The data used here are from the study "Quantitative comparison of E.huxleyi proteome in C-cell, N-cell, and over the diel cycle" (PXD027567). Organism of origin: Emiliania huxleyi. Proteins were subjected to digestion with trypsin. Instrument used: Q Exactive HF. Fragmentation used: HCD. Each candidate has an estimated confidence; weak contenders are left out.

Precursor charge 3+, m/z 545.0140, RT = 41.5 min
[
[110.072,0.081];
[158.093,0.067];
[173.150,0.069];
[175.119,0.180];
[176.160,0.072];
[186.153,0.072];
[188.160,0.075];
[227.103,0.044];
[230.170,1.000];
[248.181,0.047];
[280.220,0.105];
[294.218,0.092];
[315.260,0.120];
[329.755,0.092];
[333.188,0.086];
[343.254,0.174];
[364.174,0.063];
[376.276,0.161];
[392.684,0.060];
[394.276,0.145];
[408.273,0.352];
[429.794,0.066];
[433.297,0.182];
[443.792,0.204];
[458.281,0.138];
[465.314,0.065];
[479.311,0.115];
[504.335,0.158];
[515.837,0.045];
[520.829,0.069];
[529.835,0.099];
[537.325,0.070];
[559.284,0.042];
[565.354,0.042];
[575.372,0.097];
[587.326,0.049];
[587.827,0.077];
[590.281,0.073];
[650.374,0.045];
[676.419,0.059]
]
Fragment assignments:
whole tag	230.17
b1++	294.22
y1	376.28
b3++	408.27
y2	433.30
b4++	443.79
b5++	479.31
y3	504.34
b6-H2O++	520.83
b6++	529.84
b7++	565.35
y4	575.37
y5	676.42
Putative peptide: (tmt)-K(tmt)VEAATAAGK(tmt)
Estimated confidence: 0.99
Chemical formula: C64[13C]12H132N15[15N]3O20; Monoisotopic mass: 1632.0179 Da; Share of listed intensity explained: 54%; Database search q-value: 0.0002; Source protein: Phospholipase B-like (EHUX00137_LOCUS28662, A0A7S3SXJ2); Protein positions: 59-68; Protein's organism: Emiliania huxleyi; Precursor neutral mass: 1632.020 Da